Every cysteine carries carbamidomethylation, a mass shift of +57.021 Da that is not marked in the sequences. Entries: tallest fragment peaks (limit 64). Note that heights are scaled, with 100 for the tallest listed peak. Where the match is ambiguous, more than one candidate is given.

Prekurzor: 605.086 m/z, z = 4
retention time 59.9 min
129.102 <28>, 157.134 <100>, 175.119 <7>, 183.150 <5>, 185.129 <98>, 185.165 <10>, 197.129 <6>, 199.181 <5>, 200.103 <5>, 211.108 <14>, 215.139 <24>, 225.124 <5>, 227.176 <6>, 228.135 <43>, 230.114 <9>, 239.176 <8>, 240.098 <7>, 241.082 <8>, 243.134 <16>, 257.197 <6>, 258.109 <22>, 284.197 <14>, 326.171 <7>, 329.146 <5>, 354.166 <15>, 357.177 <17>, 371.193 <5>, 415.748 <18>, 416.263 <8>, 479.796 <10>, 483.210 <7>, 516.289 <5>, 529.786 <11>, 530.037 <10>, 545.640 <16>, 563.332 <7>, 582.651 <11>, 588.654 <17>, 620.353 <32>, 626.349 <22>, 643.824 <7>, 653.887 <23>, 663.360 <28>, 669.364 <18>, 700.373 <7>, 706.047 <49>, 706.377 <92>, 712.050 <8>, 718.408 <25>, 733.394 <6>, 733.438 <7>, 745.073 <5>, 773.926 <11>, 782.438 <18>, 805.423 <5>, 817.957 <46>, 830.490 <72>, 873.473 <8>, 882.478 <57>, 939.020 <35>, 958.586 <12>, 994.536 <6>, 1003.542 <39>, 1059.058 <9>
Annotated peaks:
175.12: y1
416.26: y4
563.33: y5
620.35: y6
733.44: y7
830.49: y8
415.75: y8++
958.59: y9
479.80: y9++
653.89: y12++
718.41: y13++
782.44: y14++
817.96: y15++
545.64: y15+++
882.48: y16++
588.65: y16+++
939.02: y17++
626.35: y17+++
1003.54: y18++
669.36: y18+++
712.05: y19+++
745.07: y20+++
185.13: b2
284.20: b3
773.93: y14-NH3++
873.47: y16-H2O++
994.54: y18-H2O++
1059.06: y19-NH3++
157.13: a2
200.10: internal AQ
215.14: internal EI-CO
225.12: internal EI-H2O
228.14: internal VQ
230.11: internal QE-CO
240.10: internal QE-H2O
243.13: internal EI
257.20: internal KK
258.11: internal QE
329.15: internal EAQ
357.18: internal VQE
371.19: internal QEI
Proposed peptide: ALVQEIEAQEGYKKPIGFGIAR - 99%
Formula: C110H177N29O32 | Calculated monoisotopic mass: 2416.3114 Da | Cleavages seen: 16 of 21 | Protein: 2,3,4,5-tetrahydropyridine-2,6-dicarboxylate N-succinyltransferase (dapD, A0AA86E3B5) | Taxon: Sulfurospirillum multivorans | Measured neutral mass: 2416.315 Da | Residues the ladder does not order: A1-L2, G11-K13, G19-A21

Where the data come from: Species listed for the study: Sulfurospirillum multivorans and Sulfurospirillum cavolei NBRC 109482. Conditions of this sample: material: cells; extract: crude extract, short SDS gel cleanup. Protease for the digest: trypsin. Fragmentation was carried out by HCD, with Orbitrap Fusion as the instrument.